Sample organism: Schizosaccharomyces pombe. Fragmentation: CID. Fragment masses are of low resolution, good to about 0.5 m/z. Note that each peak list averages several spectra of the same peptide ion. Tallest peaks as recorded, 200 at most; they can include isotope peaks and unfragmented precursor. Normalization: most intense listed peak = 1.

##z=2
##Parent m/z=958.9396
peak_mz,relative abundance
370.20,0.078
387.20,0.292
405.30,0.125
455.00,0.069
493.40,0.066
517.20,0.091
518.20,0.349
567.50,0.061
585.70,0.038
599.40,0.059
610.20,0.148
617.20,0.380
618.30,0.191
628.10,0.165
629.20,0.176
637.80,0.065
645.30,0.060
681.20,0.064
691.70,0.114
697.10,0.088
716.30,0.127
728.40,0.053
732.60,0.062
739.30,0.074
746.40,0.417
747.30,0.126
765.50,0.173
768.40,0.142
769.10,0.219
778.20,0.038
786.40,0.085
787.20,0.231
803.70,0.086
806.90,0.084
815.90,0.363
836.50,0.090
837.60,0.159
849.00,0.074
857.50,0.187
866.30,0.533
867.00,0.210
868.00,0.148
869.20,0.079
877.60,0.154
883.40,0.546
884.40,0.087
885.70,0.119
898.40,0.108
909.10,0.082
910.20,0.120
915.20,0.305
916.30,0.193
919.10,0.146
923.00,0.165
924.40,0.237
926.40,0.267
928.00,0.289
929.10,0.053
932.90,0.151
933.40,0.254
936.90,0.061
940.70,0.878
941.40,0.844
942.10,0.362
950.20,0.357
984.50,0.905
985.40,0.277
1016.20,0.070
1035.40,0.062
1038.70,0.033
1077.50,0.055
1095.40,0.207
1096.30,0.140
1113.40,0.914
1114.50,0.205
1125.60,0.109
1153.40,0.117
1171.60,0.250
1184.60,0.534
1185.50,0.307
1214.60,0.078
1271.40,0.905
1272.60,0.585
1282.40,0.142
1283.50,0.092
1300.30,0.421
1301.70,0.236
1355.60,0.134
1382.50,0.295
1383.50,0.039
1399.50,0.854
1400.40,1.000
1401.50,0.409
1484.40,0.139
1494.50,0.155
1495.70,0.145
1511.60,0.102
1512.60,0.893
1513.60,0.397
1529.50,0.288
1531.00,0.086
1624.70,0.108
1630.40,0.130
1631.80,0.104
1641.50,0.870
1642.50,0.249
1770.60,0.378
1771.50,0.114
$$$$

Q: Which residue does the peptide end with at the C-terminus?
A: Lysine, i.e. K.

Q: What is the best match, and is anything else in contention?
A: ANTTEESAETHEVIEEK (0.99)

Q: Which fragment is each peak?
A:
370.20: b_4-H2O
405.30: y_3
517.20: b_5
518.20: y_4
599.40: y_5-H2O
617.20: y_5
618.30: y_5 isotope
628.10: b_6-H2O
629.20: b_6-NH3
716.30: b_7-NH3
728.40: y_6-H2O
746.40: y_6
747.30: y_6 isotope
765.50: y_13++
787.20: b_8-NH3
815.90: y_14++
866.30: y_15++
883.40: y_7
884.40: y_7 isotope
915.20: b_9-H2O
916.30: b_9-H2O isotope
933.40: b_9
950.20: p-H2O++
984.50: y_8
985.40: y_8 isotope
1016.20: b_10-H2O
1095.40: y_9-H2O
1096.30: y_9-H2O isotope
1113.40: y_9
1114.50: y_9 isotope
1153.40: b_11-H2O
1184.60: y_10
1185.50: y_10 isotope
1271.40: y_11
1272.60: y_11 isotope
1282.40: b_12-H2O
1283.50: b_12-H2O isotope
1300.30: b_12
1382.50: b_13-NH3 or y_12-H2O
1399.50: b_13
1400.40: y_12
1401.50: y_12 isotope
1494.50: b_14-H2O
1495.70: b_14-H2O isotope
1511.60: y_13-H2O
1512.60: b_14
1513.60: b_14 isotope
1529.50: y_13
1624.70: b_15-NH3
1630.40: y_14
1641.50: b_15
1642.50: b_15 isotope
1770.60: b_16
1771.50: b_16 isotope

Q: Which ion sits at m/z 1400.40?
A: m/z 1400.40 is labelled y_12, which refers to the last 12 residues (ESAETHEVIEEK), charge 1+.